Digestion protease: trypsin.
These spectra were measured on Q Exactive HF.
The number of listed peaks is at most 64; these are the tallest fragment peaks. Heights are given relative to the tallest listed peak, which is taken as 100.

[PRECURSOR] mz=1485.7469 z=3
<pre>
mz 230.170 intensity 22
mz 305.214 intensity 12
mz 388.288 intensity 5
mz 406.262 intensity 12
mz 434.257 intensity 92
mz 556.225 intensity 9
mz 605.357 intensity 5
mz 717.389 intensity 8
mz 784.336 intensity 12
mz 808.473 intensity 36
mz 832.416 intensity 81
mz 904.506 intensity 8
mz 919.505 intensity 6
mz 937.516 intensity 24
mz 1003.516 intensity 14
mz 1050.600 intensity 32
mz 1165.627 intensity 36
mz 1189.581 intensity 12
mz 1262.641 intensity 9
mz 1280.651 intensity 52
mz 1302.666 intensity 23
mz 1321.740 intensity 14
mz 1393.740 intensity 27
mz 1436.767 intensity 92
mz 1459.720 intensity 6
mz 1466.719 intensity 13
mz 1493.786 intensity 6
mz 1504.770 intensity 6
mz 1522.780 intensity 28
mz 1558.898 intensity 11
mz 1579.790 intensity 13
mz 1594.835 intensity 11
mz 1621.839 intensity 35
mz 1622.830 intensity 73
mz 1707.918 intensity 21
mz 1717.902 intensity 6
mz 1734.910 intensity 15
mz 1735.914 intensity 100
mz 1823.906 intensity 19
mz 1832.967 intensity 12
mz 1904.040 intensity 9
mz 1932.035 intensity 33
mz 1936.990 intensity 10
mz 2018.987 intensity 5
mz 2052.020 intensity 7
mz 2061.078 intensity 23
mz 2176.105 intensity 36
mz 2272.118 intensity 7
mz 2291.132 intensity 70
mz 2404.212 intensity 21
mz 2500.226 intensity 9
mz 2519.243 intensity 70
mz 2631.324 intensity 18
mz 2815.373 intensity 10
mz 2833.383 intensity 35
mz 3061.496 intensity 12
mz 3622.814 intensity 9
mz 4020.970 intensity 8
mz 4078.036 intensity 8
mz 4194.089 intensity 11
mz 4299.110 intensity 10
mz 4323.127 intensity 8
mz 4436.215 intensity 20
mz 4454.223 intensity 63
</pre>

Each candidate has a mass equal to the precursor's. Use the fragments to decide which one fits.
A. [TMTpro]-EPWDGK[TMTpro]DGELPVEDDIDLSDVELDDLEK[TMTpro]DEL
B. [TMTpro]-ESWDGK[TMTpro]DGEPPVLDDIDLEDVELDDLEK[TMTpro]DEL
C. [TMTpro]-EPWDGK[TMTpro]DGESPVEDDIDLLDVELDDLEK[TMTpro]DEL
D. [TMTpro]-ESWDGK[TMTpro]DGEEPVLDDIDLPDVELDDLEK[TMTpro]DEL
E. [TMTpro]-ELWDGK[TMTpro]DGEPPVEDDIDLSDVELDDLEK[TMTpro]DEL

Answer: A

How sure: 0.99
Assignments: cleaved tag 305.214, a1 406.262, b1 434.257, internal-PVEDD 556.225, internal-DGK[TMTpro] 605.357, b3 717.389, y4 808.473, b4 832.416, y5-H2O 919.505, y5 937.516, internal-PWDGK[TMTpro]D 1003.516, y6 1050.600, y7 1165.627, y8-H2O 1262.641, y8 1280.651, b6 1321.740, y9 1393.740, b7 1436.767, b8 1493.786, y10-H2O 1504.770, y10 1522.780, b23-NH3²⁺ 1579.790, a9 1594.835, y11 1621.839, b9 1622.830, a10 1707.918, b10-H2O 1717.902, b10 1735.914, y13 1823.906, b11 1832.967, a12 1904.040, b12 1932.035, y14 1936.990, y15 2052.020, b13 2061.078, b14 2176.105, b15 2291.132, b16 2404.212, b17 2519.243, y22-H2O 2815.373, y22 2833.383